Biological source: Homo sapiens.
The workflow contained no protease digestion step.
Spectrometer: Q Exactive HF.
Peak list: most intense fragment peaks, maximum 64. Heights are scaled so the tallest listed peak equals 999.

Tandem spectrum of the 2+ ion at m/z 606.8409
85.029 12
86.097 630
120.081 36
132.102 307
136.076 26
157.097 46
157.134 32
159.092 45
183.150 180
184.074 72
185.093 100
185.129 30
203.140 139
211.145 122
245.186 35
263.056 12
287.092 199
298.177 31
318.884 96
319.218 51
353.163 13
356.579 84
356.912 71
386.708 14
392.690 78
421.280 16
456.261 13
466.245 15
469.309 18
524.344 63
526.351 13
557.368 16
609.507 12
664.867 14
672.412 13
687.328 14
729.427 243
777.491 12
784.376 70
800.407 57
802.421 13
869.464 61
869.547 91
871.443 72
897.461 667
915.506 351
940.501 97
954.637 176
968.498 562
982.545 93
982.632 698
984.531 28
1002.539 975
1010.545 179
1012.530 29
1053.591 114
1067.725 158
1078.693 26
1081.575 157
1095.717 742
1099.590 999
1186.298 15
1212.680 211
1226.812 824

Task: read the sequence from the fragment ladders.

From precursor m/z 606.8409 and charge 2+, the neutral mass comes to 1211.667 Da.

The y series is read from the C-terminus and starts from water plus a proton (19.018):
y1 132.102: +113.084 = L/I
y2 203.140: +71.038 = A
y(n) 672.412: +469.272 = an unread stretch
y(n) 729.427: +57.015 = G
y(n) 915.506: +186.079 = W
y(n) 1002.539: +87.033 = S
y(n) 1099.590: +97.051 = P
Gap from the last y ion to MH+: 113.08 = L/I

b series | from N-terminus | start H+ (1.007):
b2 211.145: +210.138 = a gap, perhaps L/I + P
b3 298.177: +87.032 = S
b(n) 897.461: +599.284 = an unread stretch
b(n) 1010.545: +113.084 = L/I
b(n) 1081.575: +71.030 = A
From the last b ion to the whole peptide (MH+, less water): 113.09 = L/I

b 897.461 plus y 672.412 differs from the neutral mass plus two protons by 356.19 = an unread stretch

These steps get as far as LPSWG[356.19 Da]LAL, leaving the gaps open. Leu and Ile weigh the same, so both are written L.

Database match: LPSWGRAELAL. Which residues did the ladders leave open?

356.19: RAE, 356.181 by calculation
Calculated mass 1211.666 Da; observed 1211.667 Da.

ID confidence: high
What each peak is:
  1099.590 y10
  1002.539 y9
  897.461 b8
  86.097 immonium L/I
  915.506 y8
  132.102 y1
  729.427 y7
  1212.680 parent
  183.150 a2
  1010.545 b9
  1081.575 b10
  203.140 y2
  211.145 b2
  1053.591 a10
  185.093 internal PS
  982.545 a9
  869.464 a8
  157.097 internal PS-CO
  159.092 immonium W
  298.177 b3
  185.129 y2-H2O
  984.531 y9-H2O
  466.245 b4-H2O
  672.412 y6